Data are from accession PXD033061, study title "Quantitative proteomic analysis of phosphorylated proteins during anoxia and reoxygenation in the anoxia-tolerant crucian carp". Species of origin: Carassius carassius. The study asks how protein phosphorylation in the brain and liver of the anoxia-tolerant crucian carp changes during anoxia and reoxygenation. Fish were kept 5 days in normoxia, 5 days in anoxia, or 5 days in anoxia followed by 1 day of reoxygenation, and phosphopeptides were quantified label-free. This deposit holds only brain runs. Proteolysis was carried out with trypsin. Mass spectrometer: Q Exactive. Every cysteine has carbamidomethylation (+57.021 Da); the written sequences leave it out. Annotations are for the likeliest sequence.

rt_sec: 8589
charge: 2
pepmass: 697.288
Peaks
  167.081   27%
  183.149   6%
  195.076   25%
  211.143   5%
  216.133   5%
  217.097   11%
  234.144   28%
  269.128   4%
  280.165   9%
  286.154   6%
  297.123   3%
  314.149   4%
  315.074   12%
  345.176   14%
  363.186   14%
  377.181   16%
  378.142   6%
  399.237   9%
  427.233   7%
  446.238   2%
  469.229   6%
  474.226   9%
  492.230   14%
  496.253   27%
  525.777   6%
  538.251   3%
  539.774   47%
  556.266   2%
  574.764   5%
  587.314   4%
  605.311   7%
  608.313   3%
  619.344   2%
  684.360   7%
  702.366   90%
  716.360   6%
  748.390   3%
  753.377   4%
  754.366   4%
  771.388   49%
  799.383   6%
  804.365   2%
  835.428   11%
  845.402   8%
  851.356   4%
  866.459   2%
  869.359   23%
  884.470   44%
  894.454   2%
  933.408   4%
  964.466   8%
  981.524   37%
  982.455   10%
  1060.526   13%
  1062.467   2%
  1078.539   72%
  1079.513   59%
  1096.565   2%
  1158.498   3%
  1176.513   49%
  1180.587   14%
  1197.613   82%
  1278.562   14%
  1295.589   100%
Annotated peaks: {"y6": 702.366, "y9": 1079.513, "y7-H3PO4": 771.388, "y8-H3PO4": 884.470, "y9-H3PO4": 981.524, "y2": 234.144, "y7": 869.359, "y3": 363.186, "y3-H2O": 345.176, "y4": 492.230, "b2": 315.074, "b2-H3PO4": 217.097, "y8": 982.455, "y4-H2O": 474.226, "y5": 605.311, "b4-H3PO4": 427.233, "y6-H2O": 684.360, "internal PL-CO": 183.149, "internal S(+79.97)PL": 378.142, "internal PLEE": 469.229, "internal PL": 211.143, "y10-H3PO4++": 574.764, "y2-H2O": 216.133, "b3-H3PO4": 314.149, "y7-H2O": 851.356, "b8-H3PO4": 933.408, "b9-H3PO4": 1062.467, "b7-H3PO4": 804.365}
Leading candidate: FS(+79.97)PLS(+79.97)PLEESK
Confidence in the match: 0.99
Elemental formula: C56H90N12O25P2
Monoisotopic mass: 1392.5615 Da
Explained intensity: 45%
Bonds covered: 8 of 10